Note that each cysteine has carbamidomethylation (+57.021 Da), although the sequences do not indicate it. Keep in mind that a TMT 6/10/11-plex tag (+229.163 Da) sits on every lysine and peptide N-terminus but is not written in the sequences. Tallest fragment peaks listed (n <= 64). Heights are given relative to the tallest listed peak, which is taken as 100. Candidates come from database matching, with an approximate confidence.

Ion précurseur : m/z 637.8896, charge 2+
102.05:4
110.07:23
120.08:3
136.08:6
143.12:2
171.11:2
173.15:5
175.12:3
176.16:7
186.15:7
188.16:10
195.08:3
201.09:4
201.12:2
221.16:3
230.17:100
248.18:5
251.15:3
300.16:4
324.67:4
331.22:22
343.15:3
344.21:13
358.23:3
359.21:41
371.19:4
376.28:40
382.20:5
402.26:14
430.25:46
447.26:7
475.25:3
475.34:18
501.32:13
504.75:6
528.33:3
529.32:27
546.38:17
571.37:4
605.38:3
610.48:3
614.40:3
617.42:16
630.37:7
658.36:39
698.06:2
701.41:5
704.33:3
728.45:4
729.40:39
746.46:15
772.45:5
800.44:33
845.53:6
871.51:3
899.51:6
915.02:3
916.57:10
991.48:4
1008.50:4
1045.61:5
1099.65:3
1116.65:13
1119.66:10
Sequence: EAVEAAVK
How sure: 99%
Molecular formula: C51[13C]8H101N11[15N]2O17 | Monoisotopic mass: 1273.7647 Da | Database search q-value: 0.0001 | From protein: Nicotinamide N-methyltransferase (NNMT, P40261) | Species: Homo sapiens | Neutral mass: 1273.765 Da
Ions assigned:
m/z 102.05: imm E
m/z 143.12: internal AV-CO
m/z 171.11: internal AV
m/z 201.09: internal EA
m/z 230.17: tag ion
m/z 300.16: internal AVE
m/z 331.22: a1
m/z 359.21: b1
m/z 371.19: internal AVEA
m/z 376.28: y1
m/z 402.26: a2
m/z 430.25: b2
m/z 475.34: y2
m/z 501.32: a3
m/z 529.32: b3
m/z 546.38: y3
m/z 617.42: y4
m/z 630.37: a4
m/z 658.36: b4
m/z 701.41: a5
m/z 728.45: y5-H2O
m/z 729.40: b5
m/z 746.46: y5
m/z 772.45: a6
m/z 800.44: b6
m/z 845.53: y6
m/z 871.51: a7
m/z 899.51: b7
m/z 916.57: y7

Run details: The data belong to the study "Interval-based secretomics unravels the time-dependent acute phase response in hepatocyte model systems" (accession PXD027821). The biological source of the sample is Homo sapiens. Conditions of this sample: material: secretome (cell culture supernatant). The enzyme used for digestion was trypsin. Note that the instrument was Q Exactive.